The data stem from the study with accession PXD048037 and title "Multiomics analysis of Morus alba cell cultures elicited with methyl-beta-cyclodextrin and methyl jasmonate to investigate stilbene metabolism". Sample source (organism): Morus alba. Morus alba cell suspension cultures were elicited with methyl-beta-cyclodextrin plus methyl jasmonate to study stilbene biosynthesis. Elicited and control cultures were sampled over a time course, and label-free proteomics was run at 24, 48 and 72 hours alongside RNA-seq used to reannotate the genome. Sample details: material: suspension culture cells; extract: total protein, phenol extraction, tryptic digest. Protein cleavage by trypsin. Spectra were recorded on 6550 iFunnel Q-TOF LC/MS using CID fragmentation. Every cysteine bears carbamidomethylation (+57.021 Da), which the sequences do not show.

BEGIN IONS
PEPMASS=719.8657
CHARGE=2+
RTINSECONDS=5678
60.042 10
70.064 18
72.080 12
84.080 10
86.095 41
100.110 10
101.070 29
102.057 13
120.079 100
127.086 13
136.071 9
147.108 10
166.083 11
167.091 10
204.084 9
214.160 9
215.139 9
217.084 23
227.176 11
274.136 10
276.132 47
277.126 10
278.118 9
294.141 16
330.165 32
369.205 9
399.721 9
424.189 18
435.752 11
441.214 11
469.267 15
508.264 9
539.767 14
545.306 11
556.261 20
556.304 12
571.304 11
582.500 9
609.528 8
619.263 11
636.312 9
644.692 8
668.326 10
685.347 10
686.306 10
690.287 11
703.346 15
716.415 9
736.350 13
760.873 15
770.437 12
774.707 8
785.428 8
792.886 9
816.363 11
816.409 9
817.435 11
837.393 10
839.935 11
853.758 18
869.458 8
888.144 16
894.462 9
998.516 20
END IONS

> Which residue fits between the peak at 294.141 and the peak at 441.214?
With a residue mass of 147.068, phenylalanine (F) matches the gap of 147.073.

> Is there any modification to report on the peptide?
Negative.

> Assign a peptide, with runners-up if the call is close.
SEILQNLAEFQF (confidence 99%)

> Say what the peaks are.
- immonium L/I, 86.095
- immonium Q, 101.070
- immonium F, 120.079
- y1, 166.083
- b2, 217.084
- y2-H2O, 276.132
- y2, 294.141
- b3, 330.165
- y3-NH3, 424.189
- y3, 441.214
- b5, 571.304
- b6-NH3, 668.326
- b6, 685.347
- y6-H2O, 736.350
- b8, 869.458
- b9, 998.516

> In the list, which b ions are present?
b2, b3, b5, b6, b8 and b9.